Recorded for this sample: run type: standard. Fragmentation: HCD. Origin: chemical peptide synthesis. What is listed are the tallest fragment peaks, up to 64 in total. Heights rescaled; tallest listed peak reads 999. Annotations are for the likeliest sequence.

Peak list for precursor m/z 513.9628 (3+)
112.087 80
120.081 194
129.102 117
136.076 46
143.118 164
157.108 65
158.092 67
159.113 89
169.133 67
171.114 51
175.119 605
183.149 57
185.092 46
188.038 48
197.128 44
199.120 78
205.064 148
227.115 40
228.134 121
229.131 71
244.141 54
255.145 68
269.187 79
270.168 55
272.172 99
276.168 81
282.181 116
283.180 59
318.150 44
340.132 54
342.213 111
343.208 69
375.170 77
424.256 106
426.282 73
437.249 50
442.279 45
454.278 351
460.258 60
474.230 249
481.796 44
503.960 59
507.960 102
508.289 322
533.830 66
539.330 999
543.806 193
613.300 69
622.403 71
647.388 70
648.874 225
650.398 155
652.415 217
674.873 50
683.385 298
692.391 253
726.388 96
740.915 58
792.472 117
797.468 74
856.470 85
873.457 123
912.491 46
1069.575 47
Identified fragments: [(112.087, "immonium R-NH3"), (120.081, "immonium F"), (157.108, "y1-H2O"), (158.092, "y1-NH3"), (169.133, "int PV-CO"), (175.119, "y1"), (185.092, "int SP"), (197.128, "int PV"), (227.115, "b2-NH3"), (244.141, "b2"), (276.168, "b5^2"), (426.282, "a4"), (437.249, "b4-NH3"), (454.278, "b4"), (474.230, "y4"), (507.960, "parent-H2O^3"), (508.289, "parent-NH3^3"), (533.830, "b9^2"), (543.806, "y9^2"), (613.300, "y5-NH3"), (622.403, "a6"), (648.874, "y11^2"), (650.398, "b6"), (674.873, "b12-NH3^2"), (683.385, "b12^2"), (692.391, "y12^2"), (726.388, "y6-NH3"), (797.468, "b7"), (873.457, "y7-NH3"), (1069.575, "y9-NH3")]
Proposed sequence: RSPLPVFLRPSDR (prob. 99%)
Molecular formula: C69H114N22O18 | Calculated monoisotopic mass: 1538.8681 Da | Order not shown by the fragments: P3-L4, L8-R9, P10-D12